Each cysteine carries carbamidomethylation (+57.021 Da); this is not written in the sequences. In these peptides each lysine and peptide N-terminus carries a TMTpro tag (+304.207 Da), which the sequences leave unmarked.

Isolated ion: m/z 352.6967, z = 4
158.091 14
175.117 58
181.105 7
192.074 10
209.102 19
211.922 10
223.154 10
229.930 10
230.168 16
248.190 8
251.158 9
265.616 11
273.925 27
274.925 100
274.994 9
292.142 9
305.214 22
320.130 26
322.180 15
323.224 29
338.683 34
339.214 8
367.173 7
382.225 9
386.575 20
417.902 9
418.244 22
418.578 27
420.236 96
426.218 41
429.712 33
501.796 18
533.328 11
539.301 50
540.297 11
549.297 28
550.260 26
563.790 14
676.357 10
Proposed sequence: DLQAHINHR
Probability correct: 0.99
Chemical formula: C54[13C]7H99N19[15N]2O17
Intensity explained: 45%
Bonds covered: 6 of 8
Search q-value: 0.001
Precursor neutral mass: 1406.758 Da
Order not fixed by the main ion series: Q3-A4, N7-H8
Explained peaks: 175.117 [y_1]; 426.218 [y_3]; 539.301 [y_4]; 676.357 [y_5]; 338.683 [y_5++]; 420.236 [b_1]; 533.328 [b_2]; 158.091 [y_1-NH3]; 429.712 [y_7-NH3++]; 540.297 [b_7-NH3++]; 209.102 [int AH]; 305.214 [intact tag]

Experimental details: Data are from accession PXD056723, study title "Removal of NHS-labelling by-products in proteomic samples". Species listed for the study: Homo sapiens and Bos taurus. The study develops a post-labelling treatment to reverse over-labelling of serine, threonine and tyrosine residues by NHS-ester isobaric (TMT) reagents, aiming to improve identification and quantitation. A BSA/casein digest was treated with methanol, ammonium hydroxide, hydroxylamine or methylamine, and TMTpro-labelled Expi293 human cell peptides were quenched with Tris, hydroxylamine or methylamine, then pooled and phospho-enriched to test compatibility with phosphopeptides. Experimental condition: strain: Expi293; material: cell line tryptic peptides; treatment: Tris quench. Protease: trypsin. The spectra come from Orbitrap Ascend, and fragmentation was by HCD.